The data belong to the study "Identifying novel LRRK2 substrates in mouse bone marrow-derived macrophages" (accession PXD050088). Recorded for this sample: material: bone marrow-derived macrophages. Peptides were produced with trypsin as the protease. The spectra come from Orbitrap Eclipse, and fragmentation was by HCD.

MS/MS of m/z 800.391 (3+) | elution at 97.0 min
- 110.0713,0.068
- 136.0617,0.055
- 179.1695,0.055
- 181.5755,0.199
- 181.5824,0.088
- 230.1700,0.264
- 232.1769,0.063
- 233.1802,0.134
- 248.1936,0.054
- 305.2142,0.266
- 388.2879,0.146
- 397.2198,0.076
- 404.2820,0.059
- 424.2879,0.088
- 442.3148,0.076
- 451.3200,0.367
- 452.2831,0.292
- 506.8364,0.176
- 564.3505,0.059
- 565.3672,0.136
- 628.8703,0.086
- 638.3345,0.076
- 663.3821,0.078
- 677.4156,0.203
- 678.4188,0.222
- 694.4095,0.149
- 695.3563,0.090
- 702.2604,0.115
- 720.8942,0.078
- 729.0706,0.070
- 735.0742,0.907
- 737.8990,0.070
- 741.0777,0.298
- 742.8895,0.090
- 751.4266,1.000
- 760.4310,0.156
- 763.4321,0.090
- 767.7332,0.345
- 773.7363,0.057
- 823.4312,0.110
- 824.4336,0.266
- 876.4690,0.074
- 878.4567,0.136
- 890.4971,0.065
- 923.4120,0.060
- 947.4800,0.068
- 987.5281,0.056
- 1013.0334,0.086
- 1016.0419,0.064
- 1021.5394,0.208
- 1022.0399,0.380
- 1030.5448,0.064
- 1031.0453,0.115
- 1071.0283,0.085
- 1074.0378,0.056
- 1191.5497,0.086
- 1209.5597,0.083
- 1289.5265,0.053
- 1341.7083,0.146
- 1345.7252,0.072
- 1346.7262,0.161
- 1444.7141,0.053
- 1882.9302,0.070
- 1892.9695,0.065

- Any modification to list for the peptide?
  Yes. To be listed: a TMTpro tag on the N-terminus, phosphorylation on S4, phosphorylation on S6, a TMTpro tag on K10 and a TMTpro tag on K11.

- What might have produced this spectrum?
  [+304.2071]-FLES[+79.9663]DS[+79.9663]EDEK[+304.2071]K[+304.2071]
Probability: 99%

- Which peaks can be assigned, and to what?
  451.3200 y1, 767.7332 prec-98(3+), 452.2831 b1, 305.2142 whole tag, 506.8364 y3(2+), 694.4095 b3, 565.3672 b2, 878.4567 b5-98, 763.4321 b4-98, 424.2879 a1, 628.8703 y5(2+), 663.3821 y6-98(2+), 720.8942 y7-98(2+), 442.3148 y2(2+), 564.3505 y4(2+), 1289.5265 b8-98

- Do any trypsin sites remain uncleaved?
  The peptide has 1, after K10.

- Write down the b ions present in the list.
  b1, b2 and b3.

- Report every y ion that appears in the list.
  y1, y2, y3, y4 and y5.